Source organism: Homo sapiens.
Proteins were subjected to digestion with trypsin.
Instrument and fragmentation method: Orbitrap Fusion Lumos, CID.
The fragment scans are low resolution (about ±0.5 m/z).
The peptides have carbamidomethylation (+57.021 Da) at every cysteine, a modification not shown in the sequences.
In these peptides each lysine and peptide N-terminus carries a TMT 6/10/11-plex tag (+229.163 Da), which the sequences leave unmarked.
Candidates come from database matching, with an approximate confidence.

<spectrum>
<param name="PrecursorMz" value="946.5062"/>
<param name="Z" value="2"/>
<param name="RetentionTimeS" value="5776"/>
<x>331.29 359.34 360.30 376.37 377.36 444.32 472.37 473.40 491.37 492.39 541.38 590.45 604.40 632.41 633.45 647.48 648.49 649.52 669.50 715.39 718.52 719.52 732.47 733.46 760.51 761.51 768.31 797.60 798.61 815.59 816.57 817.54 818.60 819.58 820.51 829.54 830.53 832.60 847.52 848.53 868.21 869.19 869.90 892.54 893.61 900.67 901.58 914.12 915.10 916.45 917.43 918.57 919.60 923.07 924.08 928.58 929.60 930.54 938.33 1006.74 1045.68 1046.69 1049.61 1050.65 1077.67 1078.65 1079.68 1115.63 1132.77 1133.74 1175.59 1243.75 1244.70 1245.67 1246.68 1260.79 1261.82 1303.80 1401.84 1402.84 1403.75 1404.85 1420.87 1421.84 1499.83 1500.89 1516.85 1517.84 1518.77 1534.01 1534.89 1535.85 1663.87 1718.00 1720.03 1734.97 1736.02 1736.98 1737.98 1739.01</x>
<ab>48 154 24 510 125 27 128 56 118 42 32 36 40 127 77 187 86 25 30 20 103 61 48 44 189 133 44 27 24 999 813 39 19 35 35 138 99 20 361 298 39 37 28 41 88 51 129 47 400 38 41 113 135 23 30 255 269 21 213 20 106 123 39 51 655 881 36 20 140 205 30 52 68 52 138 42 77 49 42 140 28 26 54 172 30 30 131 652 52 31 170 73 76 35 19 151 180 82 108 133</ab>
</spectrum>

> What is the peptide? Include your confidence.
ELCQSVMPAGVDK (99%)

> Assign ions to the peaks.
y1 +K at 376.37, y2 +D at 491.37, y3 +V at 590.45, y4 +G at 647.48, y5 +A at 718.52, y6 +P at 815.59, y8 +VM at 1045.68, y9 +S at 1132.77, y10 +Q at 1260.79, y11 +C at 1420.87, y12 +L at 1534.01, b1 +E at 359.34, b2 +L at 472.37, b3 +C at 632.41, b4 +Q at 760.51, b5 +S at 847.52, b7 +VM at 1077.67, b9 +PA at 1245.67, b11 +GV at 1401.84, b12 +D at 1516.85, y6-H2O at 797.60, y9-NH3 at 1115.63, y10-NH3 at 1243.75, y11-H2O at 1402.84, b5-H2O at 829.54, b12-NH3 at 1499.83, a1 at 331.29, a2 at 444.32, a3 at 604.40, a4 at 732.47, a5 at 819.58, a6 at 918.57, a7 at 1049.61, b6-H2O or y7-H2O at 928.58, b6-NH3 or y7-NH3 at 929.60, b1 iso1 at 360.30, y1 iso1 at 377.36, y2 iso1 at 492.39, y4 iso1 at 648.49, y5 iso1 at 719.52, b12-NH3 iso1 at 1500.89

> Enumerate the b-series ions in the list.
b1, b2, b3, b4, b5, b7, b9, b11 and b12.

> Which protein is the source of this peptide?
Nuclear pore complex protein Nup205 (NUP205, Q92621), residues 1853 to 1865.

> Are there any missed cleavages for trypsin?
Zero missed sites.

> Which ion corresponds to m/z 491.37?
The annotation at m/z 491.37 is y2, which stands for the last 2 residues (DK), charge 1+.